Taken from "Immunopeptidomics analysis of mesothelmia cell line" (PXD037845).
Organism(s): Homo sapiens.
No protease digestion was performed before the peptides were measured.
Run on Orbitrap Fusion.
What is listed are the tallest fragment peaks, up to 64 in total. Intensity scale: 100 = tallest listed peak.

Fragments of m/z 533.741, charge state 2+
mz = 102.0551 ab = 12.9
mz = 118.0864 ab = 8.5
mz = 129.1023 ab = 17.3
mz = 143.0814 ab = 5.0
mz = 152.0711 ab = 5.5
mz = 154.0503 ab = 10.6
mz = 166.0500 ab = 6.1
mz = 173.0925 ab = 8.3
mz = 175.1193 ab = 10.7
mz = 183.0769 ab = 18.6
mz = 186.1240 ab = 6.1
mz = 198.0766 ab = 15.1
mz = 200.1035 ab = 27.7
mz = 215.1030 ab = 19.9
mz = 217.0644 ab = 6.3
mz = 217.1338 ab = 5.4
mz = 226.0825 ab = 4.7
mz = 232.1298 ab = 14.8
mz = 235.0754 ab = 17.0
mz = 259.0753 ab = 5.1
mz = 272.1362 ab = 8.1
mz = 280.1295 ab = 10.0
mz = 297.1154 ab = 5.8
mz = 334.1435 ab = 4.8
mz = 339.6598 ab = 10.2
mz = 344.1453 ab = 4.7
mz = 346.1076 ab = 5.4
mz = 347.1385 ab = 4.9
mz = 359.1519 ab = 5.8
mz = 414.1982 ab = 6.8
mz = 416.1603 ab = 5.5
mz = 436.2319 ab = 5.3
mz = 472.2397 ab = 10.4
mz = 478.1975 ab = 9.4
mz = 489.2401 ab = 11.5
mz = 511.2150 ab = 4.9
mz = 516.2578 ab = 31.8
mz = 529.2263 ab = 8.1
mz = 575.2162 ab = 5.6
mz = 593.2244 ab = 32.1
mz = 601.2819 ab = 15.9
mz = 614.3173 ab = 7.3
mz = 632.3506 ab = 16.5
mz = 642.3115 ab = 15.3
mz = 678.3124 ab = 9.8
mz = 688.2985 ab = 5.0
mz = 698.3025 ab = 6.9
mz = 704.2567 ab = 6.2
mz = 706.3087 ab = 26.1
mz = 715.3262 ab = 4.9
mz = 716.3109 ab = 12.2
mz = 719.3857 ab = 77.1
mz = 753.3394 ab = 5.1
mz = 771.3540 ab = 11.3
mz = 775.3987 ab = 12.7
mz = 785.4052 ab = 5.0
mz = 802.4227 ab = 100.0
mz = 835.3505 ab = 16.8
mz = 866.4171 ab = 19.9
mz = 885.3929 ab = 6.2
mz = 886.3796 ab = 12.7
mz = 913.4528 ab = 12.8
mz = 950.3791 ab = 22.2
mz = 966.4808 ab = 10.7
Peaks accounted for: 593.2244 b(5), 706.3087 b(6), 215.1030 y(2)-NH3, 235.0754 b(2), 835.3505 b(7), 642.3115 b(6)-CH4SO, 232.1298 y(2), 102.0551 imm E, 771.3540 b(7)-CH4SO, 472.2397 internal KDDL, 678.3124 a(6), 478.1975 b(4), 118.0864 y(1), 529.2263 b(5)-CH4SO, 414.1982 b(4)-CH4SO, 217.0644 b(2)-H2O, 885.3929 b(8)-CH4SO, 297.1154 b(5) 2+, 575.2162 b(5)-H2O, 688.2985 b(6)-H2O, 344.1453 y(3)-NH3
Assignment: SM[+15.9949]KDDLENV (high)
Modified residues: oxidation on M2
Chemical formula: C42H71N11O19S
Matched intensity: 30%
Bonds covered: 6 of 8
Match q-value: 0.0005
From protein: Integrin beta-1 (ITGB1, P05556)
Observed mass: 1065.467 Da